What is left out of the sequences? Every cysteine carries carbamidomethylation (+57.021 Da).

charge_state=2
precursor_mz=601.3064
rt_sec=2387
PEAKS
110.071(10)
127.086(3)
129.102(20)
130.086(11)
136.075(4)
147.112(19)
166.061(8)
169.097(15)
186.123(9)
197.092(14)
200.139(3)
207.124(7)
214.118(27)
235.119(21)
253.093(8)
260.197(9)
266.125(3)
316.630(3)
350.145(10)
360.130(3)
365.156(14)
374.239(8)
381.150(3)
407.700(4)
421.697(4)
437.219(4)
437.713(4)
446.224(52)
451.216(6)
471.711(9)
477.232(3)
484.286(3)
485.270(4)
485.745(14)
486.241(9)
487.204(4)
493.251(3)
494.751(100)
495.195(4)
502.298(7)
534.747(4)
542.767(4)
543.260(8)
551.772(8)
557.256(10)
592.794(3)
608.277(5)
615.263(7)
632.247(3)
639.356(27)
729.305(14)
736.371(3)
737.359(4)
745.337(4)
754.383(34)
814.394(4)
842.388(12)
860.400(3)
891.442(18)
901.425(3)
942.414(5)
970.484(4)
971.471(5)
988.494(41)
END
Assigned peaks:
- 147.112: y1
- 260.197: y2
- 374.239: y3
- 502.298: y4
- 639.356: y5
- 754.383: y6
- 891.442: y7
- 446.224: y7++
- 988.494: y8
- 494.751: y8++
- 551.772: y9++
- 214.118: b2
- 942.414: b8
- 471.711: b8++
- 129.102: y1-H2O
- 130.086: y1-NH3
- 484.286: y4-H2O
- 485.270: y4-NH3
- 736.371: y6-H2O
- 737.359: y6-NH3
- 437.219: y7-H2O++
- 437.713: y7-NH3++
- 970.484: y8-H2O
- 971.471: y8-NH3
- 485.745: y8-H2O++
- 486.241: y8-NH3++
- 542.767: y9-H2O++
- 543.260: y9-NH3++
- 197.092: b2-NH3
- 186.123: a2
- 592.794: parent-NH3++
- 207.124: int. PH-CO
- 235.119: int. PH
- 253.093: int. HD
- 266.125: int. HQ
- 350.145: int. PHD
- 381.150: int. DHQ
- 487.204: int. PHDH
- 493.251: int. HQNL
- 495.195: int. DHQN
- 615.263: int. PHDHQ
- 729.305: int. PHDHQN
- 110.071: immonium H
Assignment: VNPHDHQNLK
Est. probability: 99%
Other possibilities: nothing close
Modified residues: none
Theoretical neutral mass: 1200.6000 Da
Share of listed intensity explained: 83%
Cleavages seen: 9 of 9
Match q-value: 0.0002
Neutral mass: 1200.598 Da

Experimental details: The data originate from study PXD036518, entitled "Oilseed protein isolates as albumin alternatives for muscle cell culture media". Protein digestion was performed with trypsin. Recorded with HCD fragmentation (instrument: Orbitrap Exploris 480).